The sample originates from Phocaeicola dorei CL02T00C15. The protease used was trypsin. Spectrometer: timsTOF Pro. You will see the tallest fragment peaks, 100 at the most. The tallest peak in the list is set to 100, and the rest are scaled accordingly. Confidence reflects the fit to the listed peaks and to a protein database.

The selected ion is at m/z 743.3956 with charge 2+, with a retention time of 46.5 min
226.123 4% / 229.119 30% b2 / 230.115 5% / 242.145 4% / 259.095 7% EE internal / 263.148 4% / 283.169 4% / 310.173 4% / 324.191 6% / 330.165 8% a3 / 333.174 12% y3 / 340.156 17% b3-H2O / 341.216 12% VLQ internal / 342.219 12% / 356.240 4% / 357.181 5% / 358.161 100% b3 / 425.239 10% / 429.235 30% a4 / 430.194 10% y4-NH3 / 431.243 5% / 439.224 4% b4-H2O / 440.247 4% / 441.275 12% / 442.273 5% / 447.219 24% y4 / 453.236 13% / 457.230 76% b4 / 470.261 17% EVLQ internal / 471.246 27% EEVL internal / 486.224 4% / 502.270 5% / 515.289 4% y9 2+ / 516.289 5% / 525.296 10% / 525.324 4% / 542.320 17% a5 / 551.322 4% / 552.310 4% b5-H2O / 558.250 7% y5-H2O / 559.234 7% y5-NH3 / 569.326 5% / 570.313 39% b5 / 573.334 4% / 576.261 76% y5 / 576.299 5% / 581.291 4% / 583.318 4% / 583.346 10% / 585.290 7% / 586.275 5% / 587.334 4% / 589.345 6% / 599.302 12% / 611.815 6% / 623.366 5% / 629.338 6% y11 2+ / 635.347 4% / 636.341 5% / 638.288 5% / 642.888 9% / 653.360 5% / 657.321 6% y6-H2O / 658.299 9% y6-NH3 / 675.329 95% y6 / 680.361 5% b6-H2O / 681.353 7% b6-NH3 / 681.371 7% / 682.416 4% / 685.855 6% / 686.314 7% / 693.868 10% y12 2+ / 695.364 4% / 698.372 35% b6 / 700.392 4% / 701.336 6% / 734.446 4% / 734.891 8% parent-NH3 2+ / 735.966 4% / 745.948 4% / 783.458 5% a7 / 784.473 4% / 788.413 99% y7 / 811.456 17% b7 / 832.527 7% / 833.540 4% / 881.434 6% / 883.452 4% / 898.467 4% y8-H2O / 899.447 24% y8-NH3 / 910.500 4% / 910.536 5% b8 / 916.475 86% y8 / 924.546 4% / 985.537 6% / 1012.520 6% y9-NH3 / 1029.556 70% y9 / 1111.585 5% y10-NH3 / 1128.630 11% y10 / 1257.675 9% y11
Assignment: VEEVLQIVENDAK (0.99)
Modifications: none | Calculated monoisotopic mass: 1484.7722 Da | Precursor error: +3.0 ppm | Bond coverage: 10 of 12 | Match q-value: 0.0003 | Observed mass: 1484.777 Da